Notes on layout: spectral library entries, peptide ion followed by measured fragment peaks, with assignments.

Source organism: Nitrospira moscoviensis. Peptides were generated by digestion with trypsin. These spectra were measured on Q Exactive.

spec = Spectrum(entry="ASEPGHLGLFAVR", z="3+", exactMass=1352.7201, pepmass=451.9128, m_z=[96.945,102.055,110.071,113.070,120.080,129.102,130.065,130.086,131.081,136.075,141.065,143.117,147.112,157.134,159.076,159.090,169.132,171.112,171.148,175.118,183.148,185.164,195.088,197.127,199.072,201.123,204.135,209.047,209.103,211.107,219.113,223.155,225.097,228.133,251.150,257.140,292.139,297.116,297.826,305.703,323.151,329.804,338.801,345.223,349.182,377.191,421.214,447.751,449.209,456.771,476.218,485.779,492.292,533.807,534.305,562.292,632.956,662.396,663.389,684.354,697.350,733.450,775.471,804.489], h=[0.09,0.39,1.00,0.08,0.50,0.31,0.09,0.14,0.12,0.12,0.12,0.29,0.18,0.09,0.13,0.10,0.10,0.32,0.11,0.32,0.10,0.16,0.08,0.09,0.08,0.07,0.08,0.09,0.14,0.08,0.07,0.07,0.11,0.14,0.08,0.07,0.17,0.07,0.08,0.08,0.08,0.07,0.13,0.09,0.10,0.14,0.14,0.07,0.16,0.11,0.09,0.08,0.09,0.11,0.22,0.24,0.07,0.48,0.20,0.07,0.13,0.12,0.25,0.13], ann=["","imm(E)","imm(H)","","imm(F)","","","","a(2)","","b(2)-H2O","","","","b(2)","","","","","y(1)","","","","","","","","","","","","","","","","","internal PGH","","","","","","","y(3)","","","","","","y(8)²⁺","","","y(4)","y(10)²⁺","","","","y(6)","","","","","y(7)",""])
Match confidence: confident

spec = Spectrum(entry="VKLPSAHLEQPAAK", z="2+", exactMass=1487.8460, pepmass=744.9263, m_z=[107.126,110.070,129.102,130.086,147.112,220.026,224.174,228.170,255.143,270.179,300.063,341.253,386.238,526.275,574.801,575.302,631.344,660.124,756.416,763.359,836.214,893.472,1002.483,1148.600], h=[0.09,0.11,1.00,0.13,0.12,0.10,0.15,0.41,0.21,0.47,0.11,0.35,0.22,0.12,0.28,0.30,0.16,0.12,0.13,0.21,0.11,0.13,0.14,0.68], ann=["","imm(H)","y(1)-H2O","y(1)-NH3","y(1)","","","b(2)","","","","b(3)","y(4)","y(10)²⁺","y(11)²⁺","y(11)²⁺ M+1","y(12)²⁺","","y(7)","","","y(8)","","y(11)"])
Match confidence: confident

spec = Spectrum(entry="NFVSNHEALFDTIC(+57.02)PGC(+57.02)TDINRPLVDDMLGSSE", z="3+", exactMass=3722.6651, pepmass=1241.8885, m_z=[262.118,286.101,315.109,322.121,343.125,346.138,361.135,361.186,362.101,379.145,468.181,492.229,531.184,637.794,638.292,652.305,671.315,679.307,688.317,699.314,727.338,793.365,800.365,807.354,828.359,882.370,899.393,914.404,923.484,984.483,995.450,997.445,1012.477,1015.448,1038.474,1142.523,1159.551,1257.544,1274.572,1281.576,1318.616,1331.623,1338.636,1357.610,1375.628,1432.670,1436.656,1444.668,1453.668,1470.699,1488.698,1489.720,1498.682,1545.737,1551.193,1552.201,1557.716,1584.707,1613.699,1616.712,1648.734,1660.778,1761.799,2075.942], h=[0.24,0.12,0.25,0.12,0.18,0.16,0.24,0.27,0.20,0.14,0.13,0.21,0.22,0.12,0.13,0.13,0.19,0.25,0.34,0.27,0.27,0.12,0.11,0.12,0.55,0.11,0.72,0.29,0.11,0.12,0.15,0.12,1.00,0.13,0.18,0.11,0.50,0.15,0.48,0.13,0.12,0.12,0.17,0.53,0.31,0.26,0.13,0.14,0.39,0.34,0.31,0.22,0.11,0.15,0.16,0.18,0.12,0.12,0.16,0.12,0.35,0.14,0.12,0.46], ann=["b(2)","","internal C(+57.02)PG","y(3)","","","y(4)-H2O","b(3)","internal DDM","y(4)","internal SNHE","y(5)","internal PGC(+57.02)TD","b(11)²⁺","b(11)²⁺ M+1","","","b(12)-H2O²⁺","b(12)²⁺","b(6)","","","a(7)","","b(7)","b(8)-NH3","b(8)","","","a(9)","b(9)-NH3","","b(9)","","y(19)²⁺","b(10)-NH3","b(10)","b(11)-NH3","b(11)","b(22)²⁺","y(12)","","","b(12)-H2O","b(12)","y(13)","","","","b(13)-H2O","b(13)","","","y(14)","b(27)²⁺","","","","","b(28)²⁺","b(14)","y(15)","y(16)","y(19)"])
Match confidence: confident

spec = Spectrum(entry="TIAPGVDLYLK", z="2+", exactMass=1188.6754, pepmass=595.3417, m_z=[84.045,84.081,86.096,87.055,91.057,101.071,102.055,104.053,110.071,120.080,129.102,130.086,133.060,136.075,141.102,143.117,147.112,155.081,169.096,169.132,175.118,183.148,185.127,187.143,201.122,211.143,215.138,226.117,226.154,239.094,249.156,254.148,260.195,277.153,285.007,286.174,287.004,299.059,323.169,351.163,355.069,356.068,357.065,369.174,385.204,392.177,423.260,436.251,452.758,482.259,520.269,536.341,553.297,617.329,645.313,646.325,651.363,688.365,730.404,750.425,807.451,904.503,975.548,976.535], h=[0.03,0.08,0.29,0.03,0.05,0.08,0.03,0.02,0.05,0.06,0.11,0.05,0.02,0.13,0.06,0.03,0.11,0.08,0.03,0.03,0.03,0.04,0.02,1.00,0.02,0.04,0.50,0.02,0.03,0.04,0.02,0.05,0.05,0.03,0.04,0.06,0.02,0.03,0.02,0.03,0.03,0.03,0.08,0.14,0.02,0.04,0.06,0.02,0.21,0.05,0.02,0.06,0.02,0.02,0.04,0.02,0.04,0.03,0.03,0.04,0.12,0.15,0.08,0.03], ann=["","imm(K-NH3)","imm(L/I)","","","","","","","","y(1)-H2O","y(1)-NH3","","imm(Y)","internal AP-CO","","y(1)","internal PG","internal AP","","","","internal IA","a(2)","","","b(2)","internal APG","","","internal LY-CO","internal PGV","y(2)","internal LY","","b(3)","","","","","","","","internal PGVD","internal GVDL","internal DLY","y(3)","","y(8)²⁺","internal PGVDL","","y(4)","","","","","y(5)","","","y(6)","y(7)","y(8)","y(9)",""])
Match confidence: confident

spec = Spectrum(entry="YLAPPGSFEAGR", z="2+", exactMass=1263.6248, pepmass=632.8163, m_z=[90.069,92.905,101.071,101.564,110.071,112.087,120.080,123.116,129.102,136.075,141.102,143.879,147.112,150.415,155.081,155.497,175.118,190.397,191.161,199.179,200.917,202.106,223.108,233.164,249.159,261.158,263.400,277.153,301.011,303.176,327.128,404.735,410.699,459.224,470.352,472.514,602.286,614.286,615.273,723.336,820.392,821.383,836.127,917.435], h=[0.11,0.15,0.22,0.09,0.27,0.14,0.61,0.17,0.48,0.57,0.22,0.11,0.13,0.11,0.11,0.12,0.51,0.10,0.10,0.15,0.11,0.33,0.12,0.22,0.61,0.16,0.11,0.45,0.13,0.17,0.12,0.13,0.48,1.00,0.18,0.12,0.19,0.18,0.34,0.34,0.97,0.32,0.13,0.45], ann=["","","","","","imm(R-NH3)","imm(F)","","","imm(Y)","","","","","internal PG","","y(1)","","","","","","","","a(2)","","","b(2)","","y(3)","","","y(8)²⁺","y(9)²⁺","","","","","internal PPGSFE","y(7)","y(8)","","","y(9)"])
Match confidence: confident